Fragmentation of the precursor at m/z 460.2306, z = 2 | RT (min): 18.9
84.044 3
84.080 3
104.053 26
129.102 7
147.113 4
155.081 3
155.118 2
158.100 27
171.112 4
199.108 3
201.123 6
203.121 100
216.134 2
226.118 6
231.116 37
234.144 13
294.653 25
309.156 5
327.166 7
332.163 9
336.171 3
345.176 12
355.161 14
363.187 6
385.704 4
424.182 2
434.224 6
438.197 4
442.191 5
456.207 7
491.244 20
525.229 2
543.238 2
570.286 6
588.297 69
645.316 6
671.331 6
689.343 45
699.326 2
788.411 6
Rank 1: MVTPGAESK
Confidence in the match: confident, 99%
Mods: none; Elemental formula: C38H66N10O14S; Order not fixed by the main ion series: none
Peak assignments: y1+ at 147.113; y2+ at 234.144; y3+ at 363.187; y4+ at 434.224; y5+ at 491.244; y6+ at 588.297; y6++ at 294.653; y7+ at 689.343; y7++ at 345.176; y8+ at 788.411; b2+ at 231.116; b3+ at 332.163; y1-H2O+ at 129.102; y2-H2O+ at 216.134; y6-H2O+ at 570.286; y7-H2O+ at 671.331; y7-H2O++ at 336.171; y8-H2O++ at 385.704; a2+ at 203.121; int PG at 155.081; int TP-CO at 171.112; int TP at 199.108; int VT at 201.123; int PGA at 226.118; int TPGA at 327.166; int PGAE at 355.161; int PGAES at 442.191; imm. E-H2O at 84.044; imm. K-NH3 at 84.080; imm. M at 104.053

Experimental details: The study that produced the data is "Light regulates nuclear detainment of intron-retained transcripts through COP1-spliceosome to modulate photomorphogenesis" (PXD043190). Source species: Arabidopsis thaliana. Conditions of this sample: genotype: DCS2 overexpression (YFP tag); treatment: immunoprecipitation bait DCS2 (YFP tag). Peptides were produced with trypsin as the protease. Measured on Orbitrap Fusion (HCD).